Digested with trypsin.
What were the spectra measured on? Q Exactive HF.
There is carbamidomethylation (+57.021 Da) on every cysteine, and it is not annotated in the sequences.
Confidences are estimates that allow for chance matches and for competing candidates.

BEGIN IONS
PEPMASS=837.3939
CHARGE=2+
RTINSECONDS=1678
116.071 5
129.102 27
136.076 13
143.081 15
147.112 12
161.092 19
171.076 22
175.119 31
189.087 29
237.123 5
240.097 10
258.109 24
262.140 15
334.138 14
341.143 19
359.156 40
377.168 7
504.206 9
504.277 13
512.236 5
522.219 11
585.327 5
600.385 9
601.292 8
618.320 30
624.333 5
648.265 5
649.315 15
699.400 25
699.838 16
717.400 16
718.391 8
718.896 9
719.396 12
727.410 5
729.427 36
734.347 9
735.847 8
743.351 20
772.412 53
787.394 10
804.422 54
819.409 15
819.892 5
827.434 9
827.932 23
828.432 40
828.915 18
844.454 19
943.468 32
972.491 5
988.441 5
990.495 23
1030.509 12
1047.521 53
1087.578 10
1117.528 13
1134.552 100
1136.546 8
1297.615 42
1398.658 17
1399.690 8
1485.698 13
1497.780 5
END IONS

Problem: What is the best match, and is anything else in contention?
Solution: STSTYSGWSVNNKDK (confident)

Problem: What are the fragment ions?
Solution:
ion	m/z
y1-H2O+	129.102
imm. Y	136.076
y1+	147.112
a2+	161.092
b2-H2O+	171.076
b2+	189.087
b3-H2O+	258.109
y2+	262.140
b4-H2O+	359.156
b4+	377.168
y4+	504.277
b5-H2O+	522.219
y5-NH3+	601.292
y5+	618.320
y11++	649.315
y12++	699.838
y13-H2O++	734.347
y13++	743.351
y7-NH3+	787.394
y7+	804.422
y8-H2O+	972.491
y8+	990.495
y9+	1047.521
y10-NH3+	1117.528
y10+	1134.552
y11+	1297.615
y12+	1398.658
y13+	1485.698

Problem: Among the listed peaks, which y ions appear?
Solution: y1, y2, y4, y5, y7, y8, y9, y10, y11, y12 and y13.

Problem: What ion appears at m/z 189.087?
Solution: Peak at m/z 189.087, assigned b2+: the first 2 residues (ST), charge 1+.

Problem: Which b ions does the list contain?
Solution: b2 and b4.

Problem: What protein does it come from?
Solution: Nucleolin-like (A0A7M7QGE7), residues 163 to 177 (other genes whose proteins hold it: 1).